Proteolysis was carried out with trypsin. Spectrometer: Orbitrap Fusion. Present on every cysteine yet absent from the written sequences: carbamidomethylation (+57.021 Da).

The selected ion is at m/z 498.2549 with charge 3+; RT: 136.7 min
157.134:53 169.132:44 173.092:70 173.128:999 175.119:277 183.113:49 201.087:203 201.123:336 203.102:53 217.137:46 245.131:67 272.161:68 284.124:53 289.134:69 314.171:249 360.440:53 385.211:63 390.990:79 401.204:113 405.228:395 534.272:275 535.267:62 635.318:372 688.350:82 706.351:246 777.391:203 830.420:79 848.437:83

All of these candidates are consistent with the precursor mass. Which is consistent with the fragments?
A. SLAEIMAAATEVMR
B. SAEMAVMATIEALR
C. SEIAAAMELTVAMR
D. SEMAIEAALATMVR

Answer A: SLAEIMAAATEVMR.

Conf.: very strong
Fragment annotation: 175.12 -> y1, 405.23 -> y3, 534.27 -> y4, 635.32 -> y5, 706.35 -> y6, 777.39 -> y7, 848.44 -> y8, 201.12 -> b2, 272.16 -> b3, 401.20 -> b4, 289.13 -> y2-NH3, 688.35 -> y6-H2O, 830.42 -> y8-H2O, 183.11 -> b2-H2O, 173.13 -> a2, 173.09 -> internal AT, 201.09 -> internal AE, 217.14 -> internal IM-CO, 245.13 -> internal IM, 314.17 -> internal LAE